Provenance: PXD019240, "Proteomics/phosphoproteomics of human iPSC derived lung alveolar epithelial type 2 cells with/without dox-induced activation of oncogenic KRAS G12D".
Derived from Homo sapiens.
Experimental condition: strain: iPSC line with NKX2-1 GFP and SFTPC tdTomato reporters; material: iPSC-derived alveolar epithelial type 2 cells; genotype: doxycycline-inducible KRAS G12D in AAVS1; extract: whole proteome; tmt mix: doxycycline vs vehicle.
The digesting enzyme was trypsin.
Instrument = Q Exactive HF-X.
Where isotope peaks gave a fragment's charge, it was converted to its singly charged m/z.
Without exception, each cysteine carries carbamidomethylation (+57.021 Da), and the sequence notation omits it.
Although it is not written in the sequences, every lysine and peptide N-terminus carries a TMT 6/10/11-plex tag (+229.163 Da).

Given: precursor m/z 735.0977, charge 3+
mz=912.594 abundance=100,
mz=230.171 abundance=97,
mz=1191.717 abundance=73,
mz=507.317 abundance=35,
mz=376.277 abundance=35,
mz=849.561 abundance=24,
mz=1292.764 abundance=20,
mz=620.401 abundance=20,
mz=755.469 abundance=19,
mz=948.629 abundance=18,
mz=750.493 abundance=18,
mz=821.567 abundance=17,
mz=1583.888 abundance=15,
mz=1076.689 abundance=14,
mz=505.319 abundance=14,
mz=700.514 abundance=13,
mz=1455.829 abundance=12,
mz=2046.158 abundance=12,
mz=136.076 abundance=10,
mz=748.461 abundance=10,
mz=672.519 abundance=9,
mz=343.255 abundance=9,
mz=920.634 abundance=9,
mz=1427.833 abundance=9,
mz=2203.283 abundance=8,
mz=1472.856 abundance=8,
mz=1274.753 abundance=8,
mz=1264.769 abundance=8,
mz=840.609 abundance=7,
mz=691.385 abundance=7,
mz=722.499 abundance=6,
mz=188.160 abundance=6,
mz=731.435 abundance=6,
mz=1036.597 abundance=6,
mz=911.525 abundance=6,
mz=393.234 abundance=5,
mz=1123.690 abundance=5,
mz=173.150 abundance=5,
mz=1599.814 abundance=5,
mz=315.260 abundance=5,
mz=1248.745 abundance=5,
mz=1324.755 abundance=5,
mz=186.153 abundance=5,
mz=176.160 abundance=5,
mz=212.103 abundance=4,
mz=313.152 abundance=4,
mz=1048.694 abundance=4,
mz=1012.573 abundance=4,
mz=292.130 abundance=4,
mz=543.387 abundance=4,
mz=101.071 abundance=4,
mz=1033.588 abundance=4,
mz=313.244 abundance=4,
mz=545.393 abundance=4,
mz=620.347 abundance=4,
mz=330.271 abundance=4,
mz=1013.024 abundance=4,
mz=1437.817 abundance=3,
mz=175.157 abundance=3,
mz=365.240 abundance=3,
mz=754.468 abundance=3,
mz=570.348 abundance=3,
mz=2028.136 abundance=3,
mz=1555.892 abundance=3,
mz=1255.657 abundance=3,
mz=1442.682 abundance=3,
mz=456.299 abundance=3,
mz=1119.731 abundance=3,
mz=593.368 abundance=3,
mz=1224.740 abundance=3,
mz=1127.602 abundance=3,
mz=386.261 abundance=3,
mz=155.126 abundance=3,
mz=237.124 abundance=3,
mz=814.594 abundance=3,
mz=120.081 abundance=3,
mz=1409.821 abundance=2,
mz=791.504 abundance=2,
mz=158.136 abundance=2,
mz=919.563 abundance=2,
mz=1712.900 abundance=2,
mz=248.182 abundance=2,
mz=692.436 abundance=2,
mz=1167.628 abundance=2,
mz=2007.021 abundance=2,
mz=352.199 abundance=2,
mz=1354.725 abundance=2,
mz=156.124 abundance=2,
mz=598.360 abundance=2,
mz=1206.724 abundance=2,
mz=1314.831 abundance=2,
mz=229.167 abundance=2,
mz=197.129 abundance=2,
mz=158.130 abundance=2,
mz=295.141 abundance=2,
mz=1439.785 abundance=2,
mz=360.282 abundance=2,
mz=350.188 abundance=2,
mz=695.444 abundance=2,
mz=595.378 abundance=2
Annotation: {"101.071": "Q immonium", "136.076": "Y immonium", "230.171": "tag ion", "292.130": "int YQ", "365.240": "a1", "376.277": "y1", "393.234": "b1", "507.317": "y2", "620.401": "y3", "722.499": "a2", "731.435": "y4-NH3", "748.461": "y4", "750.493": "b2", "821.567": "a3", "849.561": "b3", "911.525": "y5", "920.634": "a4", "948.629": "b4", "1012.573": "y6", "1048.694": "a5", "1076.689": "b5", "1127.602": "y7", "1191.717": "b6", "1255.657": "y8", "1264.769": "a7", "1274.753": "b7-H2O", "1292.764": "b7", "1354.725": "y9", "1427.833": "a8", "1437.817": "b8-H2O", "1455.829": "b8", "1555.892": "a9", "1583.888": "b9", "2203.283": "prec"}
Proposed peptide: YKVVQDTYQIMK (prob. 99%)
Modified residues: only the fixed ones
Chemical formula: C93[13C]12H170N19[15N]3O26S
Error: +1.0 ppm
Matched intensity: 58%
Protein match: Hepatocyte growth factor-regulated tyrosine kinase substrate (HGS, O14964)
Protein's organism: Homo sapiens
Precursor neutral mass: 2202.271 Da